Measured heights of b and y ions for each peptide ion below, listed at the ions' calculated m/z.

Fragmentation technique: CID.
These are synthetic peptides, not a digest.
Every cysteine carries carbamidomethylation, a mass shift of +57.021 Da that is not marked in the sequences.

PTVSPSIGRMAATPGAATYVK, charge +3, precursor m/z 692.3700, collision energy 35
199.108 2 b_2
205.126 1 y_3++
246.181 1 y_2
291.168 1 y_5++
298.176 3 b_3
355.198 1 y_7++
385.208 7 b_4
403.724 11 y_8++
409.245 1 y_3
448.253 1 b_9++
454.248 3 y_9++
482.261 1 b_5
510.292 1 y_4
513.774 1 b_10++
525.285 1 y_11++
549.292 4 b_11++
569.293 1 b_6
581.329 1 y_5
584.811 4 b_12++
590.805 1 y_12++
635.335 13 b_13++
652.366 1 y_6
668.856 1 y_13++
682.377 2 b_7
683.861 10 b_14++
697.366 1 y_14++
709.388 3 y_7
712.372 1 b_15++
739.398 1 b_8
747.890 1 b_16++
753.909 2 y_15++
783.409 1 b_17++
797.424 5 y_16++
806.441 23 y_8
833.933 2 b_18++
845.951 92 y_17++
889.467 85 y_18++
907.488 4 y_9
915.464 1 b_19++
939.001 100 y_19++
964.999 3 b_20++
978.525 3 y_10
989.525 32 y_20++
1026.540 1 b_10
1049.563 1 y_11
1097.577 1 b_11
1168.614 1 b_12
1180.603 1 y_12
1269.662 4 b_13
1393.726 1 y_14
1506.810 1 y_15

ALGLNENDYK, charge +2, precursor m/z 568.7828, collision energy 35
185.128 12 b_2
242.150 13 b_3
310.176 23 y_2
355.234 10 b_4
391.669 2 y_6++
425.203 4 y_3
448.211 1 y_7++
469.277 4 b_5
476.722 17 y_8++
533.264 14 y_9++
539.246 12 y_4
598.320 2 b_6
668.289 14 y_5
712.362 1 b_7
782.332 66 y_6
827.389 24 b_8
895.416 9 y_7
952.437 100 y_8
990.453 4 b_9
1065.521 1 y_9

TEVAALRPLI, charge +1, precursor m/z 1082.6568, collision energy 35
330.166 1 b_3
342.239 2 y_3
401.203 1 b_4
472.240 4 b_5
498.340 3 y_4
585.324 6 b_6
611.424 3 y_5
682.461 4 y_6
741.425 58 b_7
753.498 3 y_7
838.478 1 b_8
852.567 100 y_8
951.562 14 b_9
981.609 3 y_9

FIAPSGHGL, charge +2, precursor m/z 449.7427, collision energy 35
132.102 1 y_1
189.123 1 y_2
192.106 1 y_4++
261.160 51 b_2
284.148 3 y_6++
319.666 11 y_7++
326.182 1 y_3
332.197 35 b_3
355.685 1 b_7++
376.208 1 y_8++
383.204 1 y_4
384.195 2 b_8++
429.250 1 b_4
470.236 1 y_5
516.282 1 b_5
567.289 63 y_6
573.303 1 b_6
638.326 100 y_7
710.362 1 b_7
751.410 1 y_8
767.383 1 b_8

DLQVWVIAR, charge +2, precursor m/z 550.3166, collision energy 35
175.119 12 y_1
229.118 16 b_2
246.156 25 y_2
357.177 32 b_3
359.240 32 y_3
372.232 2 y_6++
436.261 58 y_7++
456.245 60 b_4
458.309 41 y_4
492.803 17 y_8++
642.325 34 b_5
644.388 100 y_5
741.393 28 b_6
743.456 71 y_6
854.477 31 b_7
871.515 28 y_7
925.514 19 b_8
984.599 1 y_8

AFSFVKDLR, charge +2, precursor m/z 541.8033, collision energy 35
175.119 3 y_1
219.113 2 b_2
288.203 100 y_2
306.145 1 b_3
389.235 2 y_6++
398.205 1 b_7++
403.230 3 y_3
432.751 14 y_7++
453.213 1 b_4
506.285 3 y_8++
531.325 7 y_4
552.282 3 b_5
630.393 6 y_5
680.377 2 b_6
777.462 11 y_6
795.404 96 b_7
864.494 8 y_7
908.488 1 b_8
1011.562 1 y_8